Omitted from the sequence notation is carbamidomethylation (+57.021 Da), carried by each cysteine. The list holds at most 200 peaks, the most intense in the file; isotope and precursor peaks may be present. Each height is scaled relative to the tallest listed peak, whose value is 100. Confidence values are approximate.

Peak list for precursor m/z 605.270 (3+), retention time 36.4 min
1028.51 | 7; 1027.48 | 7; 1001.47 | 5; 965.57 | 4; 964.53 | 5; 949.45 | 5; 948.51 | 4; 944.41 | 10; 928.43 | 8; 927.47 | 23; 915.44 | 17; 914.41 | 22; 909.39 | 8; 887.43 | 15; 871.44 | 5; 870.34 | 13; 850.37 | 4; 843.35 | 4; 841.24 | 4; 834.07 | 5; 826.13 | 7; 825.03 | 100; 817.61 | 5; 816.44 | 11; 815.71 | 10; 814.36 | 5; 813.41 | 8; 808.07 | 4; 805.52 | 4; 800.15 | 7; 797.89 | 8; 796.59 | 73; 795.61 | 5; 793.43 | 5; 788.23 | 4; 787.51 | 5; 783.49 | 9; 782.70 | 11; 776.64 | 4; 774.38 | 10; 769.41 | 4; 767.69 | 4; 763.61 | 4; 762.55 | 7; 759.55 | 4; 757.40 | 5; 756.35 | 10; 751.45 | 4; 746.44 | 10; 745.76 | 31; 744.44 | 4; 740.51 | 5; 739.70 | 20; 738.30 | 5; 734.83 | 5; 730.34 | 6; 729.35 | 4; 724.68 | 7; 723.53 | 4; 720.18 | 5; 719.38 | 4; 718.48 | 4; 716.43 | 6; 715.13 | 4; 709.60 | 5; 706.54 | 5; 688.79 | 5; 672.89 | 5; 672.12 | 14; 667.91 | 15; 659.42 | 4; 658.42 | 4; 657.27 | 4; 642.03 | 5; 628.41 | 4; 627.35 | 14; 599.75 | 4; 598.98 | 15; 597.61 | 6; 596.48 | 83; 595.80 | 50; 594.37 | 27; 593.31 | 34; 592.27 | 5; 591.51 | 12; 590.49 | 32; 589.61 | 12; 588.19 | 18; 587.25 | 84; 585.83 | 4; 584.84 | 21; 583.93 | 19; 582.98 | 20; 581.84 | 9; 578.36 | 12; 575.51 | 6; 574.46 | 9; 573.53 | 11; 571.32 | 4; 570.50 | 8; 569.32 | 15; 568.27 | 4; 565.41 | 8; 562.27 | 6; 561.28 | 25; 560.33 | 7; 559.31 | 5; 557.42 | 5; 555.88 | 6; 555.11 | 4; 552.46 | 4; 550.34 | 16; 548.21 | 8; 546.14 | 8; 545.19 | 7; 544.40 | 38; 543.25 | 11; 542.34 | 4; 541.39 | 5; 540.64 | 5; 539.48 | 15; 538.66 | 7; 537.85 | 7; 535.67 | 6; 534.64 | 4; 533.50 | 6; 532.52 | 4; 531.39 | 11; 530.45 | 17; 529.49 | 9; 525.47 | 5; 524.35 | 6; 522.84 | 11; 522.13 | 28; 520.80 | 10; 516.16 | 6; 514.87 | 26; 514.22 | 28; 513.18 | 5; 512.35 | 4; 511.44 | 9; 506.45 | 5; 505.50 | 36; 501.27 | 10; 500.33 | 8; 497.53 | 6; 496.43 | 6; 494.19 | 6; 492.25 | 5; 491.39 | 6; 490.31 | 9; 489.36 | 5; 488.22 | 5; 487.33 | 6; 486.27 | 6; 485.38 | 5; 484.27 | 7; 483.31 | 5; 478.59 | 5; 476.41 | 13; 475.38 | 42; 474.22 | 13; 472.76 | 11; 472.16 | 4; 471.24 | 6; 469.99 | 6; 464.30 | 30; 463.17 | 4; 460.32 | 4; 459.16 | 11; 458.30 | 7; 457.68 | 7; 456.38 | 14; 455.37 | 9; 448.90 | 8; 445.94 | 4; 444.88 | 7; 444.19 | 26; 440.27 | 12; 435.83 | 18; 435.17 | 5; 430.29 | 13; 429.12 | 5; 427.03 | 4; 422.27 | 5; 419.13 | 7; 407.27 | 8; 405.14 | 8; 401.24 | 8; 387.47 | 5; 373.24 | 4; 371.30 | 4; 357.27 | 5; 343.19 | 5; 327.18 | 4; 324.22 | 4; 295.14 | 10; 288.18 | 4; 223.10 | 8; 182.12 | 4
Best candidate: GGREMQDLGGGERM[+15.9949]TGF
Estimated confidence: secure
Modified residues: oxidation on M14; Chemical formula: C72H116N24O27S2; Theoretical neutral mass: 1812.7883 Da; Share of listed intensity explained: 22%; Cleavages seen: 11 of 16; From protein: Desmoglein-1 (DSG1, Q02413); Location: 638-654
Fragment matches:
* 223.10 = y2
* 324.22 = y3
* 444.19 = b8++
* 464.30 = y9++
* 471.24 = y4
* 472.76 = b9++
* 501.27 = b10++
* 514.22 = b5-NH3
* 520.80 = y10++ or b11-H2O++
* 578.36 = y11++
* 627.35 = y5
* 628.41 = y5 13C
* 745.76 = b14++
* 756.35 = y6
* 757.40 = y6 13C
* 774.38 = b7
* 796.59 = b15++
* 813.41 = y7
* 814.36 = y7 13C
* 825.03 = b16++
* 870.34 = y8
* 871.44 = y8 13C
* 887.43 = b8
* 927.47 = y9
* 928.43 = y9 13C
* 944.41 = b9
* 1001.47 = b10

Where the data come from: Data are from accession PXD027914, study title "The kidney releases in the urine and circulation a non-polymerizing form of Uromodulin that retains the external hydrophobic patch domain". Organism(s): Homo sapiens. Sample conditions: method: Orbitrap Fusion Lumos, chymotrypsin digest, CID. Protein cleavage by chymotrypsin. Ions fragmented via CID. Expect fragment mass errors of up to 0.5 m/z.